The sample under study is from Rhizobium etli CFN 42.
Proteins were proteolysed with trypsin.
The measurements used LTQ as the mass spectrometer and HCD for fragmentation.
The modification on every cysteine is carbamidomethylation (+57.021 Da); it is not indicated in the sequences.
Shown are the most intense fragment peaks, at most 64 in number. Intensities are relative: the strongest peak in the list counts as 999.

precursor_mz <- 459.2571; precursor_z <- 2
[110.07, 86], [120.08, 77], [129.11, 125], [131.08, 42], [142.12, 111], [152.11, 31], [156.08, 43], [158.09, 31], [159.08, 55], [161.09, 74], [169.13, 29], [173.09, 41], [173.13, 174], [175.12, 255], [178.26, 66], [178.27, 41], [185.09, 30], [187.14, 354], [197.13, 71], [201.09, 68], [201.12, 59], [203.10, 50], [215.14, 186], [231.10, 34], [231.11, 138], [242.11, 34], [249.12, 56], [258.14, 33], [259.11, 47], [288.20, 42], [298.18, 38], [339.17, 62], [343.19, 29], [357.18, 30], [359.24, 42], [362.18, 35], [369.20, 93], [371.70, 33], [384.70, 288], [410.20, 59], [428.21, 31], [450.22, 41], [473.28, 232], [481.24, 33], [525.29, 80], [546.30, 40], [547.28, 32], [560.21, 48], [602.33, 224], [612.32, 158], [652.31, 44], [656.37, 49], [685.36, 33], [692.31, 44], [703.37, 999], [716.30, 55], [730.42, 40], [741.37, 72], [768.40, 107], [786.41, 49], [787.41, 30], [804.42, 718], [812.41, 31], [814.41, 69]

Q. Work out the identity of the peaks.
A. y1 = 175.12, y2 = 288.20, y3 = 359.24, y4 = 473.28, y5 = 602.33, y6 = 703.37, y7 = 804.42, b2 = 215.14, y1-NH3 = 158.09, y6-H2O = 685.36, y6-H2O 2+ = 343.19, y7-H2O = 786.41, b2-H2O = 197.13, b3-H2O = 298.18, a2 = 187.14, internal TT-H2O = 185.09, internal TT = 203.10, internal TE = 231.10, internal ENAL = 428.21

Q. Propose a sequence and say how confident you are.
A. ITTENALR (firm)
Apparently also in the isolation window: EFEASAESGVGHR (3+, m/z 459.21): y3 = 369.20, y5 = 525.29, y6 = 612.32, y7 = 741.37, y8 = 812.41